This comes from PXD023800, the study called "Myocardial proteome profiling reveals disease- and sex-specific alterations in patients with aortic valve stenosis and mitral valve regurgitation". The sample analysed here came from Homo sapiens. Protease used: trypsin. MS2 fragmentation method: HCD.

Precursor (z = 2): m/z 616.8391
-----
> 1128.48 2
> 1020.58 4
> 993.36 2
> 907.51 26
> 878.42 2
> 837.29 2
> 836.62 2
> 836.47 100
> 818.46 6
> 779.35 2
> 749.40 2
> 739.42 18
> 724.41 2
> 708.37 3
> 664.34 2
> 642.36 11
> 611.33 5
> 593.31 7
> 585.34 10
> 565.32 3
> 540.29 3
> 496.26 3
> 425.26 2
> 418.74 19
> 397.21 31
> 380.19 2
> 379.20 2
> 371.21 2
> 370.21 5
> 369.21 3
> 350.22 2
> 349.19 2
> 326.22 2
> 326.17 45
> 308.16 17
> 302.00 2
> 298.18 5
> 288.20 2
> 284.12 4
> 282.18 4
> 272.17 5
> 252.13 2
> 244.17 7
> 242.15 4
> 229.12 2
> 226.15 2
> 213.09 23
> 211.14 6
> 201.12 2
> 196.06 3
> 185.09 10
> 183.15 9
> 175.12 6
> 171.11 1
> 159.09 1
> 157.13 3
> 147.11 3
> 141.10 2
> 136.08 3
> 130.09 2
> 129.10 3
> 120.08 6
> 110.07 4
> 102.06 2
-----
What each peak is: 147.11: y_1 +K, 244.17: y_2 +P, 585.34: y_5 +PPF, 642.36: y_6 +G, 739.42: y_7 +P, 370.21: y_7^2+, 836.47: y_8 +P, 418.74: y_8^2+, 907.51: y_9 +A, 1020.58: y_10 +I, 213.09: b_2 +DP, 326.17: b_3 +I, 397.21: b_4 +A, 129.10: y_1-H2O, 130.09: y_1-NH3, 226.15: y_2-H2O, 308.16: b_3-H2O, 379.20: b_4-H2O, 185.09: a_2, 298.18: a_3, 369.21: a_4, 183.15: internal PI-CO, 211.14: internal PI, 252.13: internal PPG, 282.18: internal PIA, 349.19: internal PPGP, 496.26: internal PGPPF, 593.31: internal PPGPPF, 120.08: imm F
Plausible peptides:
1. DPIAPPGPPFPK (confidence 99%)
Modifications: none
Elemental formula: C60H89N13O15
Error: +2.9 ppm
Explained intensity: 81%
Backbone bonds with an ion: 8 of 11
Taxon: Homo sapiens